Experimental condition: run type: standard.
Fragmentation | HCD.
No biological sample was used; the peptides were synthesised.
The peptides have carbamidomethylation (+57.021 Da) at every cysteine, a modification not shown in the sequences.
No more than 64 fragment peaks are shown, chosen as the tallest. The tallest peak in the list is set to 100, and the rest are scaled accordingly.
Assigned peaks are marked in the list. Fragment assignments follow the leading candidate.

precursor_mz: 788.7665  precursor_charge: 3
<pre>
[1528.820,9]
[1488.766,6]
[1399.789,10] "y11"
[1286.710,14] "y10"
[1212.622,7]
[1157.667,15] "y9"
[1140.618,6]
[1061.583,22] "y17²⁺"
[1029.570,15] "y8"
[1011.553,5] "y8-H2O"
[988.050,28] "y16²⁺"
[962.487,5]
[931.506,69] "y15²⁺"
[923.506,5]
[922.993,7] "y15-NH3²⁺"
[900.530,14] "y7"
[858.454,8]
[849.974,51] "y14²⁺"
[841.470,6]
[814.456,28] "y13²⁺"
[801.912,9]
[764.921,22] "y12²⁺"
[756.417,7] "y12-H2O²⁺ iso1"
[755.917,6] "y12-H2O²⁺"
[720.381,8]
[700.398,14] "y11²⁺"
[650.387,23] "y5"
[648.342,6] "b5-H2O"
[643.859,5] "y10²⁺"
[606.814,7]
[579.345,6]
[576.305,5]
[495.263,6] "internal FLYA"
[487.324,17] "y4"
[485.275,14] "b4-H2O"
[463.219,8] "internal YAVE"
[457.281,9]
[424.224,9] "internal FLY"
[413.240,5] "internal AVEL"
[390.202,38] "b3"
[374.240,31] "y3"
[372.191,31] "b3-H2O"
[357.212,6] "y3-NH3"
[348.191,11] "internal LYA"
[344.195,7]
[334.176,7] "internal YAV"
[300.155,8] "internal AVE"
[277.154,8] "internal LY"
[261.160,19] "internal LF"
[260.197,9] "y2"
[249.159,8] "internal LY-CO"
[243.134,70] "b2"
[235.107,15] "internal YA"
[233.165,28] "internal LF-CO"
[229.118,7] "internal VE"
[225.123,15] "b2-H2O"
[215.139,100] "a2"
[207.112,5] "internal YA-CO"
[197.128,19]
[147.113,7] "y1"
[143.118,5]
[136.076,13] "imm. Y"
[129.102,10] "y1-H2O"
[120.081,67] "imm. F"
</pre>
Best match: ELFLYAVELEKELHYINLK
Assignment confidence: secure, 99%
Lower-ranked matches: -
Mods: none; Chemical formula: C113H174N24O31; Error: -0.0 ppm; Share of listed intensity explained: 88%; Order not fixed by the main ion series: E1-L2, L13-H14